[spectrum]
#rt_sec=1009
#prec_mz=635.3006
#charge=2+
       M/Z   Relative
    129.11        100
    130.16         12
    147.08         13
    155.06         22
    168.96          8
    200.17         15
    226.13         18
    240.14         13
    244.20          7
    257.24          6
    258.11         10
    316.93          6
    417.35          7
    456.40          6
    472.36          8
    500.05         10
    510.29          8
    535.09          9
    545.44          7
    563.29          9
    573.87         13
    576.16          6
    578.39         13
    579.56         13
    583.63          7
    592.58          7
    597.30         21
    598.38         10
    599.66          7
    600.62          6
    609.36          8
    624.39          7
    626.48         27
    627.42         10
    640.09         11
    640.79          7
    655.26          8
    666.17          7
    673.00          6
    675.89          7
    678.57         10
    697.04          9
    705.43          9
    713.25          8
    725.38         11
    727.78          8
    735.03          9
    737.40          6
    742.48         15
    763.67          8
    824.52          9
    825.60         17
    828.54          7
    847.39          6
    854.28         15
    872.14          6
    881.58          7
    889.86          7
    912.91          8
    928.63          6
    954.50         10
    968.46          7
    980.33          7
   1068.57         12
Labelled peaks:
129.11 y1-H2O
626.48 p-H2O(2+)
597.30 y5
742.48 b7-H2O
147.08 y1
578.39 y10(2+)
1068.57 y9
725.38 y6
598.38 y5 13C
258.11 y2-H2O
535.09 y9(2+)
824.52 y7
510.29 y4
655.26 b6-H2O
847.39 b8
316.93 b3
Assignment: NSDEVKSSFEK
Reliability: high
PTMs: none | Formula: C53H84N14O22 | Calculated mass: 1268.5885 Da | Mass error: -1.4 ppm | Intensity explained: 39% | Bonds covered: 9 of 10 | Protein: U3 small nucleolar ribonucleoprotein protein MPP10 (MPHOSPH10, O00566) | Location: 352-362 | Species: Homo sapiens | Measured neutral mass: 1268.587 Da

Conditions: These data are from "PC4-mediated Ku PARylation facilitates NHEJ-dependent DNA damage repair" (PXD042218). Sample source (organism): Homo sapiens. Sample details: strain: Huh7; material: cell lysate; treatment: immunoprecipitation with anti-PC4 antibody; extract: anti-PC4 immunoprecipitate. Protease for the digest: trypsin. MS2 spectra: HCD, acquired on Orbitrap Fusion. Fragment m/z values are accurate only to about 0.5.